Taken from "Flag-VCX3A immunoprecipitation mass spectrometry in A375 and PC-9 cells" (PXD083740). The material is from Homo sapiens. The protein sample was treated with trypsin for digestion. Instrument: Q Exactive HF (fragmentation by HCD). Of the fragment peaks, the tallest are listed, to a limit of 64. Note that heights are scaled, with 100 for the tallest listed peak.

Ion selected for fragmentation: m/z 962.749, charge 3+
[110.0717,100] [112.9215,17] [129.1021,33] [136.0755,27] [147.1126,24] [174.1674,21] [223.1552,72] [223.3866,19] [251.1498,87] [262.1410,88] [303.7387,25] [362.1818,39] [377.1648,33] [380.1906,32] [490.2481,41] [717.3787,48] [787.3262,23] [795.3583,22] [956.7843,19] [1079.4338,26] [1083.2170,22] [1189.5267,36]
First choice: HLEYEDQYKDDNFGEGNDGGILDDK
Estimated confidence: very likely, 90%
Competing matches: none found
Mods: none | Molecular formula: C123H176N32O49 | Calculated mass: 2885.2264 Da | Cleavages seen: 9 of 24 | From protein: Double-strand-break repair protein rad21 homolog (RAD21, O60216) | Position in protein: 208-232 | Termini: one end was not made by the enzyme | Order taken from the database: H1-L2, Y4-D6, Q7-F13, G14-D18, G19-I21
Labelled peaks: 147.11 [y1]; 262.14 [y2]; 377.16 [y3]; 490.25 [y4]; 717.38 [y7]; 1189.53 [y12]; 251.15 [b2]; 380.19 [b3]; 787.33 [b6]; 129.10 [y1-H2O]; 362.18 [b3-H2O]; 223.16 [a2]; 110.07 [immonium H]; 136.08 [immonium Y]